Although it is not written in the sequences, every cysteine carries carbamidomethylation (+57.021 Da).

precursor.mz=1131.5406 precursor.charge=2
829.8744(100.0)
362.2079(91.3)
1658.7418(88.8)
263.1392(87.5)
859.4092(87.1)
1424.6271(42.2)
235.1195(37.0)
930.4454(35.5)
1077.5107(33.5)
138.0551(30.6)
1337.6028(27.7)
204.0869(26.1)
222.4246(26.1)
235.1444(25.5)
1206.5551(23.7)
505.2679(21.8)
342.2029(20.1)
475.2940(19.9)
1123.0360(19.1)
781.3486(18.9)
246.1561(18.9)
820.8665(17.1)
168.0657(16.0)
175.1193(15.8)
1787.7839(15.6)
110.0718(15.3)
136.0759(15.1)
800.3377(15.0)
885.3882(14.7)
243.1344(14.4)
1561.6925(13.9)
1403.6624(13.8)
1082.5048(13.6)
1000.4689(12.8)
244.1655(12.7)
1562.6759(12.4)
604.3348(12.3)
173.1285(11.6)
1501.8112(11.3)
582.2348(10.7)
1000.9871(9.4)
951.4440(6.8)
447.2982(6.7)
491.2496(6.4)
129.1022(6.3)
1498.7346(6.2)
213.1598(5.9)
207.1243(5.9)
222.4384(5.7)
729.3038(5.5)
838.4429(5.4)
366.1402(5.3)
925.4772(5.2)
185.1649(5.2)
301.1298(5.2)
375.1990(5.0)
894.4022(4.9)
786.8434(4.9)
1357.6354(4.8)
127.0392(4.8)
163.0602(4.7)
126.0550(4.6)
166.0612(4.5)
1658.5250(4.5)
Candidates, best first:
- VYVIEPHSMEFAPCQVEAR - 99%
Mods: only the fixed ones; Cleavages seen: 14 of 18
Peak labels: {"110.0718": "imm. H", "136.0759": "imm. Y", "175.1193": "y1", "185.1649": "internal-VI-CO", "207.1243": "internal-PH-CO", "213.1598": "internal-VI", "235.1195": "internal-PH", "235.1444": "a2", "243.1344": "internal-IE", "246.1561": "y2", "263.1392": "b2", "342.2029": "internal-VIE", "362.2079": "b3", "375.1990": "y3", "447.2982": "a4", "475.2940": "b4", "505.2679": "internal-YVIE", "582.2348": "internal-PHSME", "604.3348": "b5", "729.3038": "internal-PHSMEF", "781.3486": "y13++", "820.8665": "y14-H2O++", "829.8744": "y14++", "838.4429": "b7", "859.4092": "y7", "885.3882": "y15-H2O++", "894.4022": "y15++", "925.4772": "b8", "930.4454": "y8", "1000.4689": "y17++", "1077.5107": "y9", "1206.5551": "y10", "1337.6028": "y11", "1403.6624": "b12", "1424.6271": "y12", "1561.6925": "y13", "1658.7418": "y14", "1787.7839": "y15"}

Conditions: The sample analysed here came from Homo sapiens. The proteins underwent trypsin digestion. How were the ions fragmented? By HCD.